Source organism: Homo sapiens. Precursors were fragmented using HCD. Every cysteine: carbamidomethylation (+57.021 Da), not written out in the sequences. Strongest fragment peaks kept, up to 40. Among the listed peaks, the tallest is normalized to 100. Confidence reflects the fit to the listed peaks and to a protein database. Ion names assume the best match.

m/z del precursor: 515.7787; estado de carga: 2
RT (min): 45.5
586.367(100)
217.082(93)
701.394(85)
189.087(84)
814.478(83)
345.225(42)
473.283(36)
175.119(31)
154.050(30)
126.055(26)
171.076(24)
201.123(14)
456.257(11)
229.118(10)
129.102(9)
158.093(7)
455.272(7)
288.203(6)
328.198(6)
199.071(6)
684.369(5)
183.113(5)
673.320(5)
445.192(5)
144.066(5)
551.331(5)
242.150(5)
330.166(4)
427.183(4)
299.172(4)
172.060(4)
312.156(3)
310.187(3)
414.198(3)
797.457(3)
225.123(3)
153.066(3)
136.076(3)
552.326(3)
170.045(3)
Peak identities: 158.093 is y1-NH3, 175.119 is y1, 189.087 is a2, 199.071 is b2-H2O, 201.123 is internal-LD-CO, 217.082 is b2, 229.118 is internal-LD, 242.150 is internal-LQ, 288.203 is y2, 299.172 is internal-LQG, 312.156 is b3-H2O, 328.198 is y3-NH3, 330.166 is b3, 345.225 is y3, 414.198 is internal-DLQG, 427.183 is b4-H2O, 445.192 is b4, 455.272 is y4-H2O, 456.257 is y4-NH3, 473.283 is y4, 586.367 is y5, 684.369 is y6-NH3, 701.394 is y6, 797.457 is y7-NH3, 814.478 is y7
Rank 1: SELDLQGIR 99%
Theoretical neutral mass: 1029.5455 Da
Precursor error: -2.5 ppm
Backbone bonds with an ion: 7 of 8
Protein match: Protein canopy homolog 2 (CNPY2, Q9Y2B0)
Residues: 116-124
Precursor neutral mass: 1029.543 Da